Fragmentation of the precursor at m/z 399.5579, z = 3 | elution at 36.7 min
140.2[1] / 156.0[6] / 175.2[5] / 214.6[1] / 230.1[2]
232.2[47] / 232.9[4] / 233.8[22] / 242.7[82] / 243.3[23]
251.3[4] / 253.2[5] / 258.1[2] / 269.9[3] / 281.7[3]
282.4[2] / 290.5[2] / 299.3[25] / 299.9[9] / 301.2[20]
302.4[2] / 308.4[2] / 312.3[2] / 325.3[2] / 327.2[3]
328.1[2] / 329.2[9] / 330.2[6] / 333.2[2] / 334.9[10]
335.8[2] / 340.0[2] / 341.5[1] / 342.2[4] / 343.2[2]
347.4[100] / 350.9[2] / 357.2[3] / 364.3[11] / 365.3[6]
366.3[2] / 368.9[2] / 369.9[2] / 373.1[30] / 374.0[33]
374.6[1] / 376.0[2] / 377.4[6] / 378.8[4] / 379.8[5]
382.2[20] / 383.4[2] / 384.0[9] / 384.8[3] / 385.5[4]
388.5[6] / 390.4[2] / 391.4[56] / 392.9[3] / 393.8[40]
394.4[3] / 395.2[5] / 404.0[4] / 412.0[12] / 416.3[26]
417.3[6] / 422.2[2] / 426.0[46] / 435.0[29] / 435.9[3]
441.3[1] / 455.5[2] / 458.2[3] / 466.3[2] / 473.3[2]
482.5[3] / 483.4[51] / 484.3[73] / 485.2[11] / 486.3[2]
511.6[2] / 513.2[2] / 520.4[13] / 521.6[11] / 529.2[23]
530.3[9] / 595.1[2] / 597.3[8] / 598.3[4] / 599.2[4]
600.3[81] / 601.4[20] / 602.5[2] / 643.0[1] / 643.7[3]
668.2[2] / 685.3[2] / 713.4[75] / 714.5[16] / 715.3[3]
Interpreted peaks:
| m/z | ion |
|---|---|
| 175.2 | y1 |
| 232.2 | y2 |
| 242.7 | y4 2+ |
| 299.3 | y5 2+ |
| 301.2 | b4 2+ |
| 329.2 | y3-H2O |
| 334.9 | y6 2+ |
| 347.4 | y3 |
| 391.4 | y7 2+ |
| 393.8 | parent-H2O 3+ |
| 416.3 | b2 |
| 417.3 | b2 M+1 |
| 426.0 | b6 2+ |
| 483.4 | b7 2+ |
| 484.3 | y4 |
| 485.2 | y4 M+1 |
| 529.2 | b3 |
| 530.3 | b3 M+1 |
| 597.3 | y5 |
| 598.3 | y5 M+1 |
| 600.3 | b4 |
| 601.4 | b4 M+1 |
| 713.4 | b5 |
| 714.5 | b5 M+1 |
Candidate: [+229.1629]-GELALHN[+0.9840]GR [99%]
Modified residues: a TMT 6/10/11-plex tag on the N-terminus and deamidation on N7
Chemical formula: C48[13C]4H86N15[15N]O16
Monoisotopic mass: 1195.6512 Da
Source protein: Diacylglycerol lipase-alpha (Dagla, Q6WQJ1)
Position in protein: 895-903
Organism: Mus musculus
Residues whose order the peaks leave open: G1-E2

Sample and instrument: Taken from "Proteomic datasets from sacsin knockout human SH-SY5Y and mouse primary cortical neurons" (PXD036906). The specimen is from Mus musculus. The protein sample was treated with trypsin for digestion. Fragmented using CID. MS2 resolution: low (0.5 m/z tolerance).